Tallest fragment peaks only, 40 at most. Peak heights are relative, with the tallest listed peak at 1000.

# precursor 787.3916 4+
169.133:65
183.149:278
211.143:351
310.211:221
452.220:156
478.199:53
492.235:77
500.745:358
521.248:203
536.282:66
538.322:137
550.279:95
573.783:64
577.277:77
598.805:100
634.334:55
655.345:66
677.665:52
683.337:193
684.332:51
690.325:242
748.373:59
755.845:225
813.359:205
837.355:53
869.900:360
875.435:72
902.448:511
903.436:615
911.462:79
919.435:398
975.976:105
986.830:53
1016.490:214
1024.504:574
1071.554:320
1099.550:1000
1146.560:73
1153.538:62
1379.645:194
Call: STEFRPNAPVPLVIDMPEHNPGNLGGTMR
Certainty: very strong
Modifications: none; Elemental formula: C136H216N40O42S2; Precursor mass error: -2.0 ppm; Bonds covered: 16 of 28; From protein: CTP synthase 2 (CTPS2, Q9NRF8); Residues: 421-449
Identified fragments: b10 1099.550; b8 903.436; y19²⁺ 1024.504; y9 902.448; y17²⁺ 919.435; y16²⁺ 869.900; b9²⁺ 500.745; internal-PL 211.143; a10 1071.554; internal-PL-CO 183.149; y13²⁺ 690.325; y14²⁺ 755.845; internal-VPL 310.211; y10 1016.490; y15²⁺ 813.359; y5 521.248; y13 1379.645; y19³⁺ 683.337; b8²⁺ 452.220; internal-PLVID 538.322; y18²⁺ 975.976; b11²⁺ 598.805; b10²⁺ 550.279; b9-NH3²⁺ 492.235; y11²⁺ 577.277; a8 875.435; b12²⁺ 655.345; y7 748.373; y6 634.334; internal-PEHN 478.199; y27³⁺ 986.830

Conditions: Organism: Homo sapiens. The peptide ions were fragmented by HCD.